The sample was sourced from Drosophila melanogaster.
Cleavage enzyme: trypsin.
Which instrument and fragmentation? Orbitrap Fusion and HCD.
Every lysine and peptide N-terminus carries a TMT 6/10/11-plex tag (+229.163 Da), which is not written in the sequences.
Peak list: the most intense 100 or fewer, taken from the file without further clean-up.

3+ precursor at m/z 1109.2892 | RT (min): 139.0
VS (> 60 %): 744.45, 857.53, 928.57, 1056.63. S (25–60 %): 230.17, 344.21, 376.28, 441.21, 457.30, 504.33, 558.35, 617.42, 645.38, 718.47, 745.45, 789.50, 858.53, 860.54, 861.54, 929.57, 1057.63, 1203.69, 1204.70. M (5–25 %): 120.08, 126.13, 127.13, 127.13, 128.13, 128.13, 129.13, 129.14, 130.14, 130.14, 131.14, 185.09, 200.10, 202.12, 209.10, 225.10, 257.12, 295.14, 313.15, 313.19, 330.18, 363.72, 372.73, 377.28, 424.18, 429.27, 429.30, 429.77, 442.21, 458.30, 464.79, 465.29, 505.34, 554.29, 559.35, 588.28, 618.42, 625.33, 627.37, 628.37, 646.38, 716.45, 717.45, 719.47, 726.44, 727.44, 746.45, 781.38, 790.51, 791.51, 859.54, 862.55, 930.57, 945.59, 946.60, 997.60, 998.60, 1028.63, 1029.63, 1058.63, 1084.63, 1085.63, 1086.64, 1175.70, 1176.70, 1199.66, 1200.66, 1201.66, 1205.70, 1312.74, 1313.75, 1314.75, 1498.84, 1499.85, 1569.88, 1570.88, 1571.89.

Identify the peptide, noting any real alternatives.
1. NITSVLAQFPSQQIASVIDSHAATLQK (confidence 99%)

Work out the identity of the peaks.
imm(F) (120.08), reporter ion (126.13), reporter ion (127.13), reporter ion (127.13), reporter ion (128.13), reporter ion (128.13), reporter ion (129.13), reporter ion (129.14), reporter ion (130.14), reporter ion (130.14), reporter ion (131.14), int(PS) (185.09), int(AQ) (200.10), int(HA) (209.10), int(SH) (225.10), whole tag (230.17), int(QQ) (257.12), int(PSQ-H2O) (295.14), int(PSQ) (313.15), int(LAQ) (313.19), b(1) (344.21), y(1) (376.28), y(1) M+1 (377.28), a(2) (429.30), int(PSQQ) (441.21), int(PSQQ) M+1 (442.21), b(2) (457.30), b(2) M+1 (458.30), y(2) (504.33), y(2) M+1 (505.34), int(PSQQI) (554.29), b(3) (558.35), b(3) M+1 (559.35), y(3) (617.42), y(3) M+1 (618.42), int(PSQQIA) (625.33), b(4)-H2O (627.37), b(4)-H2O M+1 (628.37), b(4) (645.38), b(4) M+1 (646.38), a(5) (716.45), a(5) M+1 (717.45), y(4) (718.47), y(4) M+1 (719.47), b(5)-H2O (726.44), b(5)-H2O M+1 (727.44), b(5) (744.45), b(5) M+1 (745.45), b(5) M+2 (746.45), y(5) (789.50), y(5) M+1 (790.51), y(5) M+2 (791.51), b(6) (857.53), b(6) M+1 (858.53), b(6) M+2 (859.54), y(6) (860.54), y(6) M+1 (861.54), y(6) M+2 (862.55), b(7) (928.57), b(7) M+1 (929.57), b(7) M+2 (930.57), y(7) (997.60), y(7) M+1 (998.60), a(8) (1028.63), a(8) M+1 (1029.63), b(8) (1056.63), b(8) M+1 (1057.63), b(8) M+2 (1058.63), y(8) (1084.63), y(8) M+1 (1085.63), y(8) M+2 (1086.64), a(9) (1175.70), a(9) M+1 (1176.70), y(9) (1199.66), y(9) M+1 (1200.66), y(9) M+2 (1201.66), b(9) (1203.69), b(9) M+1 (1204.70), b(9) M+2 (1205.70), y(10) (1312.74), y(10) M+1 (1313.75), y(10) M+2 (1314.75), y(12) (1498.84), y(12) M+1 (1499.85), y(13) (1569.88), y(13) M+1 (1570.88), y(13) M+2 (1571.89)